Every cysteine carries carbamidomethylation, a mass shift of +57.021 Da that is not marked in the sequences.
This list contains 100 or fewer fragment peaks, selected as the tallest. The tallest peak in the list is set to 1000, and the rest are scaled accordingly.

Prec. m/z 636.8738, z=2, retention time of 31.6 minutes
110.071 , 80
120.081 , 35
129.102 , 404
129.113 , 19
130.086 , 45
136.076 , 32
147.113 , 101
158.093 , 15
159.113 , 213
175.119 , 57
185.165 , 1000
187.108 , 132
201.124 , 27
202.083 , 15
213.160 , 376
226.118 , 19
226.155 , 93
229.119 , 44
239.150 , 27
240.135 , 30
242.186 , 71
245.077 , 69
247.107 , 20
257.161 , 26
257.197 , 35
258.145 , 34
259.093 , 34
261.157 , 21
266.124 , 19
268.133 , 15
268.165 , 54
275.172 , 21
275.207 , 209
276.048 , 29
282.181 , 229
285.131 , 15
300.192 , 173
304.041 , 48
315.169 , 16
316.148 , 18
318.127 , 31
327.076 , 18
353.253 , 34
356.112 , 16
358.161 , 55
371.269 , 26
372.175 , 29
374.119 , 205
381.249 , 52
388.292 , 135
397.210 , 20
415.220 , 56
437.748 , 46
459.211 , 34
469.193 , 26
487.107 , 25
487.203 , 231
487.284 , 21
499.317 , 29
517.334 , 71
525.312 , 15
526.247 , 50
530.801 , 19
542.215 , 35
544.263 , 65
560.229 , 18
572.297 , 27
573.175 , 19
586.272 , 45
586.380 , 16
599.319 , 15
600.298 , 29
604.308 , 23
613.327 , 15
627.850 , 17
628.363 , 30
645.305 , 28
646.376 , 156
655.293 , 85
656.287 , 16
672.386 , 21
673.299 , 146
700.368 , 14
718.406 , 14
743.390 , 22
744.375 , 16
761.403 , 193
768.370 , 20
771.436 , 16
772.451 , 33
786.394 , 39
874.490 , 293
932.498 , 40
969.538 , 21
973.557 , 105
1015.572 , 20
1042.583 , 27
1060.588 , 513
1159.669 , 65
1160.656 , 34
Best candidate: IVSVIDEEIKK
P(correct): 0.99
Molecular formula: C57H101N13O19
Calculated monoisotopic mass: 1271.7337 Da
Error: -0.5 ppm
Explained intensity: 74%
Bond coverage: 9 of 10
Explained peaks: y_1 147.113, y_2 275.207, y_3 388.292, y_4 517.334, y_5 646.376, y_6 761.403, y_7 874.490, y_7^2 437.748, y_8 973.557, y_8^2 487.284, y_9 1060.588, y_9^2 530.801, b_2 213.160, b_3 300.192, y_1-H2O 129.102, y_1-NH3 130.086, y_2-H2O 257.197, y_3-NH3 371.269, y_6-H2O 743.390, y_6-NH3 744.375, y_9-H2O 1042.583, b_3-H2O 282.181, b_4-H2O 381.249, a_2 185.165, prec-NH3^2 628.363, VS-CO internal 159.113, VS internal 187.108, ID-CO internal 201.124, ID internal 229.119, IK internal 242.186, DE internal 245.077, EE internal 259.093, DEE-H2O internal 356.112, IDE internal 358.161, EEI internal 372.175, DEE internal 374.119, SVID internal 415.220, IDEE internal 487.203

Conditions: Sample conditions: run type: standard. The fragments were produced by HCD. These are synthetic peptides, not a digest.